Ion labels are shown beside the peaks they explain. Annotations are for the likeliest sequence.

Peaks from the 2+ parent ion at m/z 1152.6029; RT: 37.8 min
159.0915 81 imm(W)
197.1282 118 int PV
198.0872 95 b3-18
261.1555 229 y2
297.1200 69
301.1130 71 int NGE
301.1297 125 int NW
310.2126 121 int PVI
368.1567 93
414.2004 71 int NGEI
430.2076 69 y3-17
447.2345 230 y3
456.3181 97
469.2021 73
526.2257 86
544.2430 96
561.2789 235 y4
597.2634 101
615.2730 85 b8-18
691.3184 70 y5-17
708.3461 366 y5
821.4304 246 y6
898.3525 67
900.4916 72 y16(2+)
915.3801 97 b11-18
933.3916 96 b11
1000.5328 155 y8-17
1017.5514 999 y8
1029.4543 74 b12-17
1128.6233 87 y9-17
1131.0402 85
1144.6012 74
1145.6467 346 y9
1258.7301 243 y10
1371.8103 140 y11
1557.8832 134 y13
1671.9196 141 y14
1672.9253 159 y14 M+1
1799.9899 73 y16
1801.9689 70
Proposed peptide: ASGSTTGANGEILKPVIFNWNK
Reliability: near certain, 99%
Next best: none close
Elemental formula: C103H162N28O32 | Calculated mass: 2303.1910 Da | Precursor mass error: +0.1 ppm | Matched intensity: 85% | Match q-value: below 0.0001 | From protein: VWFA domain-containing protein (Fjoh_2058, A5FI82) | Residues: 1821-1842 | Species: Flavobacterium johnsoniae | Measured neutral mass: 2303.191 Da | Order not shown by the fragments: A1-T6, G7-A8, G10-E11, P15-V16, N21-K22

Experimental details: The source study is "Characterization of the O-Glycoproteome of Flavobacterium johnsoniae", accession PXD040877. The sample material stems from Flavobacterium johnsoniae UW101. Conditions of this sample: strain: UW101; extract: SDS-PAGE gel bands, trypsin digest. The proteins were cleaved with trypsin. These spectra were measured on Orbitrap Fusion Lumos.